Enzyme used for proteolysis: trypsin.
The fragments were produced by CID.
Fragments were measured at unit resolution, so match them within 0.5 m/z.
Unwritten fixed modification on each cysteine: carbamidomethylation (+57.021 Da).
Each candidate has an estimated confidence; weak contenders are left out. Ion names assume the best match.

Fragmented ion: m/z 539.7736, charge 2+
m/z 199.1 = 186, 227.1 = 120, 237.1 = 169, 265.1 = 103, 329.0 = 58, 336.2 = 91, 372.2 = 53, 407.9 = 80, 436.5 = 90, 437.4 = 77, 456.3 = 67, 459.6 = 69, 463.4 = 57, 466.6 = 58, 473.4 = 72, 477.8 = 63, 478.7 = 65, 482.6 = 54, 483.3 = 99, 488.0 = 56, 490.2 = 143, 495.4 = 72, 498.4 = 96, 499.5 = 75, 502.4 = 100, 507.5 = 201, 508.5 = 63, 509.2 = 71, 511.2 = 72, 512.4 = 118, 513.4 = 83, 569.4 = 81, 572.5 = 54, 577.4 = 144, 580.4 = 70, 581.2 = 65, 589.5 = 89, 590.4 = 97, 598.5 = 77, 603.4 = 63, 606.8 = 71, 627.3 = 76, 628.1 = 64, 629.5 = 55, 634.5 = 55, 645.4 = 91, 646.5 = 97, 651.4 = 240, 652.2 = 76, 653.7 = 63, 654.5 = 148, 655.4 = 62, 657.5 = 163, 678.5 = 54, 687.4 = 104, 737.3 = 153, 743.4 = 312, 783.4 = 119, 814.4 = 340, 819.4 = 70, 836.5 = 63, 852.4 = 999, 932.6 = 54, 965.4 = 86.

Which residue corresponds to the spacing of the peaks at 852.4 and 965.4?
Measured gap 113.0 versus residue mass 113.1: a match to leucine or isoleucine (L/I).

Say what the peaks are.
490.2 (y4), 577.4 (y5), 737.3 (y6), 852.4 (y7), 965.4 (y8), 483.3 (y8 2+), 227.1 (b2), 502.4 (b4), 819.4 (b7), 932.6 (b8), 372.2 (y3-NH3), 199.1 (a2)

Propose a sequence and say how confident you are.
- LLDCSTEIK - confident

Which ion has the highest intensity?
Ion: y7. m/z: 852.4. Corresponds to the last 7 residues (DCSTEIK), charge 1+.